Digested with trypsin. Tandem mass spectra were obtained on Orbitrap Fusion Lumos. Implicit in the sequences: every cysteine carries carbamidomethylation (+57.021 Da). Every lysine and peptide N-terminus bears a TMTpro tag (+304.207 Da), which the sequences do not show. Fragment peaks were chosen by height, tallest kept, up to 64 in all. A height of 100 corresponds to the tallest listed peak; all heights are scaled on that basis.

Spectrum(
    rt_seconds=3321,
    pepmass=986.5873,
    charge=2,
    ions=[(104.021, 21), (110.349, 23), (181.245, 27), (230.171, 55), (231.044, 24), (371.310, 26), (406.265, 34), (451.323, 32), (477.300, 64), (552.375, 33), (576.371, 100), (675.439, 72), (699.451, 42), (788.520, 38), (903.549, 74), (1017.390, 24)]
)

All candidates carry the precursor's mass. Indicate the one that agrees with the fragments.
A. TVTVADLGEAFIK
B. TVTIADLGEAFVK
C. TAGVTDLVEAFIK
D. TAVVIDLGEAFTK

D - TAVVIDLGEAFTK.

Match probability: 0.99
Fragment ions: 406.265 b1; 451.323 y1; 477.300 b2; 552.375 y2; 576.371 b3; 675.439 b4; 788.520 b5; 903.549 b6